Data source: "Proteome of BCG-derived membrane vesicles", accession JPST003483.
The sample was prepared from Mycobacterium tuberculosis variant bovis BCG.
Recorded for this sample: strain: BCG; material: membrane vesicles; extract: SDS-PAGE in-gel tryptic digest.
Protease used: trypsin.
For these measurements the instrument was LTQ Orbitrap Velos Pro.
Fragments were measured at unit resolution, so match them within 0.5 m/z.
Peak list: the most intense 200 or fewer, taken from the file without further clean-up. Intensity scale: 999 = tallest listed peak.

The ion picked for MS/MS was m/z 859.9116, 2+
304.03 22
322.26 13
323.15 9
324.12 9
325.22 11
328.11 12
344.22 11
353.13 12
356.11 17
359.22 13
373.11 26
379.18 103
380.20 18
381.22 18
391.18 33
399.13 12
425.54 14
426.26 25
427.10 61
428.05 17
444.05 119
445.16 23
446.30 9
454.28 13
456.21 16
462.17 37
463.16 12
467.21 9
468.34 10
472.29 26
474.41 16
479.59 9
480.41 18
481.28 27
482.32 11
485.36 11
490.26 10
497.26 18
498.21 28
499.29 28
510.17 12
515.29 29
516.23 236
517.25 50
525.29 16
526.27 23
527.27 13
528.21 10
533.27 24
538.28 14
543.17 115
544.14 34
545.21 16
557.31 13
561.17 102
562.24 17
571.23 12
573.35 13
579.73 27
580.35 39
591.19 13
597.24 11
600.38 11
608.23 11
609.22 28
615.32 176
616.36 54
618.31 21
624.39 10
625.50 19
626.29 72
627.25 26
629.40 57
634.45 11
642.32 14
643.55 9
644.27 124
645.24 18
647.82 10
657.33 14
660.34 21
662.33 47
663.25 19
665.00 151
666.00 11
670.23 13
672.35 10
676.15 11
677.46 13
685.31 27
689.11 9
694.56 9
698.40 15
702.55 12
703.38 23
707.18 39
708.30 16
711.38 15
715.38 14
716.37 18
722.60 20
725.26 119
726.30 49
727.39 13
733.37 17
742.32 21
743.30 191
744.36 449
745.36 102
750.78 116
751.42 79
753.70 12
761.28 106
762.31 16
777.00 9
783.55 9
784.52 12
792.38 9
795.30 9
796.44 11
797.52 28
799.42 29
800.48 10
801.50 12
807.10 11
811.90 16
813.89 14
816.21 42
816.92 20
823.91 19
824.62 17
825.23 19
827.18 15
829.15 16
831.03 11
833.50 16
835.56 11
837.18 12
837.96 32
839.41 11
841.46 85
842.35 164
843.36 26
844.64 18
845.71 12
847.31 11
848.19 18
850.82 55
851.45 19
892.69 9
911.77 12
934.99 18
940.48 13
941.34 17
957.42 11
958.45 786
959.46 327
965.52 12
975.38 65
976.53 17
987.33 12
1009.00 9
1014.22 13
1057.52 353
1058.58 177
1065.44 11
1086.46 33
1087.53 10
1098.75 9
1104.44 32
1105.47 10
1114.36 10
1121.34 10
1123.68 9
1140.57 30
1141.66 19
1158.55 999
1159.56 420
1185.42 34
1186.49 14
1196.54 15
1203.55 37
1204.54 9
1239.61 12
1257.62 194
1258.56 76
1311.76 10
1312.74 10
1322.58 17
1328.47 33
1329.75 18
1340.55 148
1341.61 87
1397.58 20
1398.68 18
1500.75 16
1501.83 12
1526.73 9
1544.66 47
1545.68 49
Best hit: SMGDAVTVVDEVHGFR
Estimated confidence: high
Molecular formula: C73H115N21O25S
Precursor error: -0.4 ppm
Bonds covered: 11 of 15
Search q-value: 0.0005
Protein match: Dye-decolorizing peroxidase (dyp, I6Y4U9)
Residues: 122-137
Organism: Mycobacterium tuberculosis
Precursor neutral mass: 1717.809 Da
Assignments: 379.18 y3, 516.23 y4, 615.32 y5, 744.36 y6, 958.45 y8, 1057.52 y9, 1158.55 y10, 579.73 y10++, 1257.62 y11, 629.40 y11++, 665.00 y12++, 750.78 y14++, 391.18 b4, 462.17 b5, 561.17 b6, 662.33 b7, 761.28 b8, 975.38 b10, 1104.44 b11, 1203.55 b12, 1340.55 b13, 1544.66 b15, 498.21 y4-H2O, 1140.57 y10-H2O, 373.11 b4-H2O, 444.05 b5-H2O, 543.17 b6-H2O, 644.27 b7-H2O, 743.30 b8-H2O, 1086.46 b11-H2O, 1185.42 b12-H2O, 533.27 a6, 842.35 b9-H2O or y7-NH3, 380.20 y3 13C, 445.16 b5-H2O 13C, 463.16 b5 13C, 517.25 y4 13C, 562.24 b6 13C, 616.36 y5 13C, 645.24 b7-H2O 13C, 663.25 b7 13C, 745.36 y6 13C, 762.31 b8 13C, 959.46 y8 13C, 976.53 b10 13C, 1058.58 y9 13C, 1087.53 b11-H2O 13C, 1105.47 b11 13C, 1141.66 y10-H2O 13C, 1159.56 y10 13C, 1186.49 b12-H2O 13C, 1204.54 b12 13C, 1258.56 y11 13C, 1341.61 b13 13C, 1545.68 b15 13C